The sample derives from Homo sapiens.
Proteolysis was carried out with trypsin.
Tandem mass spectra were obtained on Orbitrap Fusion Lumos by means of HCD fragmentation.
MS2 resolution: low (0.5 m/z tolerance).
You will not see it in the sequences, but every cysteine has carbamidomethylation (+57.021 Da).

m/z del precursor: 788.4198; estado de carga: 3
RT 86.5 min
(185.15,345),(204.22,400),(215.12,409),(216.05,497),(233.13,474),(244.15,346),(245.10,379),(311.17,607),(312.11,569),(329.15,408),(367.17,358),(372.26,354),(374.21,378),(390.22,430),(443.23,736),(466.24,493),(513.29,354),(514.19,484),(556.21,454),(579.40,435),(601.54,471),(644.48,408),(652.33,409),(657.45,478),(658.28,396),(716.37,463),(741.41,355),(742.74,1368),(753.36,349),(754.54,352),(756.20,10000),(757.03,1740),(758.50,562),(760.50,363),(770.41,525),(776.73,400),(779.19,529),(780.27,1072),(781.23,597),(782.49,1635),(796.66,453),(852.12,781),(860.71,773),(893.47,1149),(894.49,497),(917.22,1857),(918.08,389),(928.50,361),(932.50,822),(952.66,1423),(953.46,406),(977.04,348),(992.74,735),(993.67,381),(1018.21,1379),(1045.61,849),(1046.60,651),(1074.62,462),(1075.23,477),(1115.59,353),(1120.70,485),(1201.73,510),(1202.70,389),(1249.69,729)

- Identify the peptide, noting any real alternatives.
  QSIMAIQNEVEKVIQSYNIR
How sure: high, 99%
Other candidates: nothing close

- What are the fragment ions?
  216.05 = b(2)+, 311.17 = b(3)-H2O+, 329.15 = b(3)+, 443.23 = b(4)-NH3+, 513.29 = b(5)-H2O+, 514.19 = b(5)-NH3+, 644.48 = b(6)+, 652.33 = y(5)+, 780.27 = y(6)+, 781.23 = y(6)+ isotope, 782.49 = parent-H2O+++, 796.66 = y(13)++, 893.47 = y(7)+, 894.49 = y(7)+ isotope, 917.22 = y(15)++, 952.66 = y(16)++, 1018.21 = y(17)++, 1074.62 = y(18)++, 1120.70 = y(9)+, 1249.69 = y(10)+